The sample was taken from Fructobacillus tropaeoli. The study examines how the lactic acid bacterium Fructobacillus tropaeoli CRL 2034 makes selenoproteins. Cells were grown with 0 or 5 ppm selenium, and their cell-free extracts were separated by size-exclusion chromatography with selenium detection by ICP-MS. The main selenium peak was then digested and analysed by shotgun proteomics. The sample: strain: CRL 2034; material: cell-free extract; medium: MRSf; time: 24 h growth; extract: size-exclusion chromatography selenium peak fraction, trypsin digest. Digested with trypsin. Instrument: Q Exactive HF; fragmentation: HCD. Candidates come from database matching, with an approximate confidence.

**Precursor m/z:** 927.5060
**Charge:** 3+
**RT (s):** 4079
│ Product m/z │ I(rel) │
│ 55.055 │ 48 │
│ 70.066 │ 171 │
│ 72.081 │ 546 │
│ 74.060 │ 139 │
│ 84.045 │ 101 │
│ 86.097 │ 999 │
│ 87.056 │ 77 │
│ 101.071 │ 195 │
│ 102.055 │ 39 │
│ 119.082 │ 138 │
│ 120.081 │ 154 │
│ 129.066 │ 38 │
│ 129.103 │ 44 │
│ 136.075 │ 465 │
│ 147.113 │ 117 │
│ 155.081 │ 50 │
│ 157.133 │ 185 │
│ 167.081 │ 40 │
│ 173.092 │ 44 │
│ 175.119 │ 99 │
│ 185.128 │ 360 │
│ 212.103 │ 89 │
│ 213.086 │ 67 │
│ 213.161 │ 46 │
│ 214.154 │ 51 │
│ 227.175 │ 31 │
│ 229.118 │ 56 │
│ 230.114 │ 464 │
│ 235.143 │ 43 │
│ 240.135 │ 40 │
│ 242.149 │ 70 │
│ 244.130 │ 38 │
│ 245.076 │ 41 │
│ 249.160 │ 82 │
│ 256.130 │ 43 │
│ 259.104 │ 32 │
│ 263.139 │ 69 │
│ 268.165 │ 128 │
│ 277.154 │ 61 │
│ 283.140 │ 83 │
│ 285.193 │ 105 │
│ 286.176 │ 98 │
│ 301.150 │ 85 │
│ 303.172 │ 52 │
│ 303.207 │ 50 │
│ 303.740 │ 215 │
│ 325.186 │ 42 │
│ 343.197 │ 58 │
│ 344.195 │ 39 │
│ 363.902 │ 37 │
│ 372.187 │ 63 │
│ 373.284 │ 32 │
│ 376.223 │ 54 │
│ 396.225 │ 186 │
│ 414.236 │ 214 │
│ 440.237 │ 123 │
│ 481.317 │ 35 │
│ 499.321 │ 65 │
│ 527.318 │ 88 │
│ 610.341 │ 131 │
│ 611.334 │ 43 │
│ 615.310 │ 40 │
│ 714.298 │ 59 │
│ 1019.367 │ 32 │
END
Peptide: LATQIGSNLSGVLYVLDEPSIGLHQR
P(correct): 90%
Also possible: nothing close
Elemental formula: C123H202N34O39
Share of listed intensity explained: 80%
Protein match: UvrABC system protein A (uvrA, A0ABN9YX64)
Protein's organism: Fructobacillus tropaeoli
Precursor neutral mass: 2779.496 Da
Residues whose order the peaks leave open: L1-A2, G6-I21, G22-L23, H24-Q25
Annotated peaks:
ion	m/z
y1	175.12
y3	440.24
y5	610.34
b2	185.13
b3	286.18
b4	414.24
b5	527.32
b3-H2O	268.17
b4-H2O	396.23
a2	157.13
a5	499.32
int(AT-H2O)	155.08
int(AT)	173.09
int(TQ-H2O)	212.10
int(VL)	213.16
int(QI-CO)	214.15
int(LD)	229.12
int(TQ)	230.11
int(YV-CO)	235.14
int(QI)	242.15
int(SGV)	244.13
int(DE)	245.08
int(LY-CO)	249.16
int(GSN)	259.10
int(YV)	263.14
int(LY)	277.15
int(ATQ-H2O)	283.14
int(ATQ)	301.15
int(TQI-H2O)	325.19
int(TQI)	343.20
int(IGSN)	372.19
int(VLY)	376.22
immonium P	70.07
immonium V	72.08
immonium T	74.06
immonium E-H2O	84.05
immonium L/I	86.10
immonium N	87.06
immonium Q	101.07
immonium E	102.06
immonium Y	136.08